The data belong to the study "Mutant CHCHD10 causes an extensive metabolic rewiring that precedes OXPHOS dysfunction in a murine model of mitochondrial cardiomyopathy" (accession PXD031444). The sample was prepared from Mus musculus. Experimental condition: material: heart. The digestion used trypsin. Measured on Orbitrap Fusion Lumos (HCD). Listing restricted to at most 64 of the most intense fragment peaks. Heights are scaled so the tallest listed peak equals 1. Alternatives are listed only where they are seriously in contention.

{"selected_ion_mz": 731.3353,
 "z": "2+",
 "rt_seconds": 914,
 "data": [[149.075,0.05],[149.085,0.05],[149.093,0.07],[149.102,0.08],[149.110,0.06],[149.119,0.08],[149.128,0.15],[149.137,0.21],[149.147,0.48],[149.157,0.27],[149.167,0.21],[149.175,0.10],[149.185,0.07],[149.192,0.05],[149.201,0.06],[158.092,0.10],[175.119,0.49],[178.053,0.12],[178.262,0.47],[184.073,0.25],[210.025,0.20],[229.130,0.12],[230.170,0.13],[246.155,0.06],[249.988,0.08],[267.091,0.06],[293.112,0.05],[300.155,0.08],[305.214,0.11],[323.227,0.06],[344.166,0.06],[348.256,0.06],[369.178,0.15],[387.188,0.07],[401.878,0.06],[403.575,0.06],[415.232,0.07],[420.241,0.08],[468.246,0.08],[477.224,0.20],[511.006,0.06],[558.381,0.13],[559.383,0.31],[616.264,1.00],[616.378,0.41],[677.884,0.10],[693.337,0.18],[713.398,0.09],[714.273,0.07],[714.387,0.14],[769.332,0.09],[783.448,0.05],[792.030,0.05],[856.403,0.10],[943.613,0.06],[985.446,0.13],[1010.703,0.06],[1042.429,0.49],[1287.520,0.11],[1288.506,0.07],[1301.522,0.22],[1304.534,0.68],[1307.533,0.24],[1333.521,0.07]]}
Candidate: (tmtpro)-DSGEYEC(cam)AAR (near certain)
Modified residues: a TMTpro tag on the N-terminus and carbamidomethylation on C7; Calculated mass: 1460.6526 Da; Mass error: +2.3 ppm; Intensity explained: 21%; Backbone bonds with an ion: 6 of 9; Protein: Platelet-derived growth factor receptor alpha (Pdgfra, P26618); Organism: Mus musculus; Observed mass: 1460.656 Da
Annotation: 1042.429 y(9); 175.119 y(1); 477.224 y(4); 693.337 b(4); 985.446 b(6); 229.130 y(2)-NH3; 305.214 tag ion; 158.092 y(1)-NH3; 856.403 b(5); 769.332 y(6); 420.241 b(1); 246.155 y(2)